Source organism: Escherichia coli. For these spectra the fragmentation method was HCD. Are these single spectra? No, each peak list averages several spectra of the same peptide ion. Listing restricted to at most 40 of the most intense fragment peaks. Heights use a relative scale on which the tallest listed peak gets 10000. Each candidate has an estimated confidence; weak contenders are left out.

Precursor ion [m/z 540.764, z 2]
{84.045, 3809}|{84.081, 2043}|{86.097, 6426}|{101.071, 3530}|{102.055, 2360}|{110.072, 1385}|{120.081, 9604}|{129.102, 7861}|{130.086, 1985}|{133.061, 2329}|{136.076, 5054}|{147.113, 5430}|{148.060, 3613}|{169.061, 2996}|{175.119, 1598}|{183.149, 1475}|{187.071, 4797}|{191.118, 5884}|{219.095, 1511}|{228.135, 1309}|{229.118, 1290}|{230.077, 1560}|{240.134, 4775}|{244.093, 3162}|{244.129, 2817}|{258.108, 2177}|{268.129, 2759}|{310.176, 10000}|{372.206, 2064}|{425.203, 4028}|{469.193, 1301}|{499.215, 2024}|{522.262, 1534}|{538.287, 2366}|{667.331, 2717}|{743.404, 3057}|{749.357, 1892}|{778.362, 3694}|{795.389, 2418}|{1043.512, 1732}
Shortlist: {"EGVQEIDYK": "99%"}
PTMs: none
Formula: C47H73N11O18
Monoisotopic mass: 1079.5135 Da
Matched intensity: 60%
Protein: Small ribosomal subunit protein bS18 (rpsR, P0A7T7)
Position in protein: 16-24
Organism: Escherichia coli
Residues whose order the peaks leave open: E1-G2
Marked peaks:
{84.045, 3809} immonium E-H2O|{84.081, 2043} immonium K-NH3|{86.097, 6426} immonium L/I|{101.071, 3530} immonium Q|{102.055, 2360} a1|{110.072, 1385} unknown|{120.081, 9604} unknown|{129.102, 7861} y1-H2O|{130.086, 1985} y1-NH3|{133.061, 2329} unknown|{136.076, 5054} immonium Y|{147.113, 5430} y1|{148.060, 3613} unknown|{169.061, 2996} b2-H2O|{175.119, 1598} unknown|{183.149, 1475} unknown|{187.071, 4797} b2|{191.118, 5884} unknown|{219.095, 1511} unknown|{228.135, 1309} internal VQ|{229.118, 1290} internal ID|{230.077, 1560} unknown|{240.134, 4775} unknown|{244.093, 3162} unknown|{244.129, 2817} unknown|{258.108, 2177} internal QE|{268.129, 2759} b3-H2O|{310.176, 10000} y2|{372.206, 2064} unknown|{425.203, 4028} y3|{469.193, 1301} unknown|{499.215, 2024} unknown|{522.262, 1534} unknown|{538.287, 2366} y4|{667.331, 2717} y5|{743.404, 3057} unknown|{749.357, 1892} unknown|{778.362, 3694} y6-NH3|{795.389, 2418} y6|{1043.512, 1732} unknown